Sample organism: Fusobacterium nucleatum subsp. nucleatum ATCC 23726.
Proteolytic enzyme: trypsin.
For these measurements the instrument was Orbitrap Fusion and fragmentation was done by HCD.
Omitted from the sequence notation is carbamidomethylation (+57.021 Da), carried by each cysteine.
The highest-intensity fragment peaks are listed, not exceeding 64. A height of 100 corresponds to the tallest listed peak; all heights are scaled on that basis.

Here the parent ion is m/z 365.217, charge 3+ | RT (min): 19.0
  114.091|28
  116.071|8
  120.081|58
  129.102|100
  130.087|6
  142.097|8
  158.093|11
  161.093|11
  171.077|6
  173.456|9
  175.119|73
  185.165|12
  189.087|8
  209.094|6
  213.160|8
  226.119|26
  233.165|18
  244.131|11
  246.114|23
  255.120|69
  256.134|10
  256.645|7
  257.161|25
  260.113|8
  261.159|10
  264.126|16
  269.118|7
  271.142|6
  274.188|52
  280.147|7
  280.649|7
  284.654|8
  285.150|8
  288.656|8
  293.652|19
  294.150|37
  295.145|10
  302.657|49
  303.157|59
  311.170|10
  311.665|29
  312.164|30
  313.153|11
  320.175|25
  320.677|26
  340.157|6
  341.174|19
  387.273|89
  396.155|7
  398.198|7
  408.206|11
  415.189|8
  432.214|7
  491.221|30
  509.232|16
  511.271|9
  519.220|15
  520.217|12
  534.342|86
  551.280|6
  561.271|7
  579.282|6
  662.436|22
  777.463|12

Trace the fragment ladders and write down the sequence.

At charge 3+, a precursor m/z of 365.217 gives a neutral mass of 1092.629 Da.

y series from the C-terminal end, starting value H2O + H+ (19.018):
y1 175.119: +156.101 = R
y2 274.188: +99.069 = V
y3 387.273: +113.085 = L/I
y4 534.342: +147.069 = F
y5 662.436: +128.094 = K
y6 777.463: +115.027 = D
How far from the last y ion to MH+? 316.17 = an unassigned stretch

Reading, N- to C-terminus: {316.17}DKFLVR (unresolved stretches are given as masses). Mass does not tell L from I, so L stands for either.

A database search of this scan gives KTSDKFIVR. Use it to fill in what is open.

- KTS: calculated 316.175, observed 316.17
Whole peptide: calculated 1092.629 Da, measured 1092.629.

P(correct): 0.99
Marked peaks: 175.119 (y1) | 274.188 (y2) | 387.273 (y3) | 534.342 (y4) | 662.436 (y5) | 777.463 (y6) | 432.214 (b4) | 158.093 (y1-17) | 257.161 (y2-17) | 415.189 (b4-17) | 120.081 (imm. F)